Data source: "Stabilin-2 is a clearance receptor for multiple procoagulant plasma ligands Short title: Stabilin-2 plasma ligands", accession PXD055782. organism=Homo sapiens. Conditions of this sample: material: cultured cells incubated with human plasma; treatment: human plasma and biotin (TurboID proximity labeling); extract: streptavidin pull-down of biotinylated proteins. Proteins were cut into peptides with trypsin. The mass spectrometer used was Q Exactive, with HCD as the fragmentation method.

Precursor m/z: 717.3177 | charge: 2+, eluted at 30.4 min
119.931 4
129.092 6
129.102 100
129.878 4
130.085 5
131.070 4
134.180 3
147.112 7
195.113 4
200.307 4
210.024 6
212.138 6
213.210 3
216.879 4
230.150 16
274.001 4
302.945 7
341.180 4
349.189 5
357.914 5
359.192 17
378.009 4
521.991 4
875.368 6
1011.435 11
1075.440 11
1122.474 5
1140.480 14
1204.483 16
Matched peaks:
129.102 y1-H2O
359.192 b3
230.150 b2
1204.483 y10
1140.480 y10-CH4SO
1075.440 y9
1011.435 y9-CH4SO
147.112 y1
212.138 b2-H2O
875.368 y7
130.085 y1-NH3
349.189 y3
341.180 b3-H2O
Proposed peptide: TKEAEESYM(ox)MAK
P(correct): 85%
PTMs: oxidation on M9
Theoretical neutral mass: 1432.6214 Da
Precursor mass error: -0.4 ppm
Matched intensity: 76%
Source protein: Protein O-mannosyl-transferase TMTC3 (TMTC3, Q6ZXV5)
Taxon: Homo sapiens
Precursor neutral mass: 1432.621 Da